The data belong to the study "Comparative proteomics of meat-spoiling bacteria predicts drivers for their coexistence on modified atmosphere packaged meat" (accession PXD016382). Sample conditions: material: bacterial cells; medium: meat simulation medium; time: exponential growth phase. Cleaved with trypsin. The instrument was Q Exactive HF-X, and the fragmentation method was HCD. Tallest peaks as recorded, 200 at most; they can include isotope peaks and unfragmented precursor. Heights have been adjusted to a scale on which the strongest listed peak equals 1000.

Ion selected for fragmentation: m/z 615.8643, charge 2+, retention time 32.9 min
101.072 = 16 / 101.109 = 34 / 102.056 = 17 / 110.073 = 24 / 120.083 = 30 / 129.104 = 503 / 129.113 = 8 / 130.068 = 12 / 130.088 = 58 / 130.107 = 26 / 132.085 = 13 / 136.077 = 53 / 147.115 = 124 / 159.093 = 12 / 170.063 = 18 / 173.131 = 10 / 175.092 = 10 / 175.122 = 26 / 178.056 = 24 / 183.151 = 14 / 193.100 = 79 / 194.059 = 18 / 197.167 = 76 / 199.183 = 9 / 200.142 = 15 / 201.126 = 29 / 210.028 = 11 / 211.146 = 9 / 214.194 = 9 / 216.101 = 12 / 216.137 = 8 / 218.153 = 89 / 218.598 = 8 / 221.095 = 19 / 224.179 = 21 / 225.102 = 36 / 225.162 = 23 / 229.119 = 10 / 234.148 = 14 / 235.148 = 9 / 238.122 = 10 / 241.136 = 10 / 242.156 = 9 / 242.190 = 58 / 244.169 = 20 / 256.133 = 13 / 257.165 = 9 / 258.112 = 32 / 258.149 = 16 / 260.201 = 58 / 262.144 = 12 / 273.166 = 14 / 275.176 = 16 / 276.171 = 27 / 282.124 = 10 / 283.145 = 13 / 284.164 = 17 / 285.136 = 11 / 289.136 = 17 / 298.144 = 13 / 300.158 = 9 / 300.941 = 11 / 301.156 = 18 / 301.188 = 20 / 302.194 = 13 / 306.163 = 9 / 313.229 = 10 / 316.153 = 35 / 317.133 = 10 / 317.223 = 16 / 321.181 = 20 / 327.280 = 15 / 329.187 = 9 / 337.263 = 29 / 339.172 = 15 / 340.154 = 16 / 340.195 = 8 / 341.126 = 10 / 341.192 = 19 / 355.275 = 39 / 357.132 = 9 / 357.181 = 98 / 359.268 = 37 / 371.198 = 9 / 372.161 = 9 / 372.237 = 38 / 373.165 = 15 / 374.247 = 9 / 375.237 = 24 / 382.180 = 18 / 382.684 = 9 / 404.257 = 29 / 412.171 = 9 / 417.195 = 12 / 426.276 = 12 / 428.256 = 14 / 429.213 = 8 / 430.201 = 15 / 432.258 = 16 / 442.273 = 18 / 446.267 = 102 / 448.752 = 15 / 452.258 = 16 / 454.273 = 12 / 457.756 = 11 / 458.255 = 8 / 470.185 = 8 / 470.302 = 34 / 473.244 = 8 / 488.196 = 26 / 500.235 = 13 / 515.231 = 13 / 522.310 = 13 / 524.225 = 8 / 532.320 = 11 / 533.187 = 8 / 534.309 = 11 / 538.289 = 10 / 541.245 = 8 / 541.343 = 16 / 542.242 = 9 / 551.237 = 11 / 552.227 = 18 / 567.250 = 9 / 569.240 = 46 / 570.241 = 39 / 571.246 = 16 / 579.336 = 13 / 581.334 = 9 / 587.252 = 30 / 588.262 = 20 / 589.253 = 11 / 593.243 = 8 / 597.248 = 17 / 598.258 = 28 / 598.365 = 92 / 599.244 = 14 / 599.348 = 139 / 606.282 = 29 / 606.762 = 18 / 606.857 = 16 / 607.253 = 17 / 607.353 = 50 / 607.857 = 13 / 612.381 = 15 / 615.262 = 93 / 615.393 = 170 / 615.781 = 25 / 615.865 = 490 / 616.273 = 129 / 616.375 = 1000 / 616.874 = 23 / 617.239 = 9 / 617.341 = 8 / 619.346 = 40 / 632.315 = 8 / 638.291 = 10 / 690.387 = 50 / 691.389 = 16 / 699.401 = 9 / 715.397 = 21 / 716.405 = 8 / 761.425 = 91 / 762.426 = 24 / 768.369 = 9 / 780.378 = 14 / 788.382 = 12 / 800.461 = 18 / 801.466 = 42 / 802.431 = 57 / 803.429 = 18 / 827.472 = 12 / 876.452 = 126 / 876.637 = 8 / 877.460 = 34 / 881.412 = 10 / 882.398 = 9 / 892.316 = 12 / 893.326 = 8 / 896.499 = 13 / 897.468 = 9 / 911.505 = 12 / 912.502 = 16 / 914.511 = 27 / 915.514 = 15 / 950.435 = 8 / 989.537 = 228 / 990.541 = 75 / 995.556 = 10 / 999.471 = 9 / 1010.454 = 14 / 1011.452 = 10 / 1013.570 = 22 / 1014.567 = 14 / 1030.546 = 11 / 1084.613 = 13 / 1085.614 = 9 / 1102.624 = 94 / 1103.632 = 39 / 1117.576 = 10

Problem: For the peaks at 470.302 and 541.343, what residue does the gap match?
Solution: Gap of 71.041 observed, consistent with residue mass 71.037 for alanine (A).

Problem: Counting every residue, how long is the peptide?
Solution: Its length is 12 residues.

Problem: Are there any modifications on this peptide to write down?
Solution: No reportable modification.

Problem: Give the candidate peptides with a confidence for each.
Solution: KLLDAASQSVAK, high

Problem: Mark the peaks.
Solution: y1+ 147.115; y2+ 218.153; y3+ 317.223; y4+ 404.257; y5+ 532.320; y6+ 619.346; y7+ 690.387; y8+ 761.425; y9+ 876.452; y10+ 989.537; y11+ 1102.624; b2+ 242.190; b3+ 355.275; b4+ 470.302; b5+ 541.343; b6+ 612.381; b8+ 827.472; b9+ 914.511; b9++ 457.756; b10+ 1013.570; b11+ 1084.613; y1-H2O+ 129.104; y1-NH3+ 130.088; y2-H2O+ 200.142; y2-NH3+ 201.126; b2-H2O+ 224.179; b2-NH3+ 225.162; b3-H2O+ 337.263; b9-H2O+ 896.499; b9-H2O++ 448.752; b10-H2O+ 995.556; a1+ 101.109; a2+ 214.194; a3+ 327.280; parent-H2O++ 606.857; parent-NH3++ 607.353; parent++ 615.865; internal DAA 258.112; internal SVA 258.149; internal LDA 300.158; internal LDAA 371.198; imm(Q) 101.072; b9++ 13C 458.255; parent-NH3++ 13C 607.857; y7+ 13C 691.389; y8+ 13C 762.426; y9+ 13C 877.460; y10+ 13C 990.541; b10+ 13C 1014.567; b11+ 13C 1085.614; y11+ 13C 1103.632
Apparently also in the isolation window: ISDISVGQQQR (2+), giving y1+ 175.122; b3+ 316.153; y6+ 715.397; y7+ 802.431; y8+ 915.514; y9+ 1030.546; y10+ 1117.576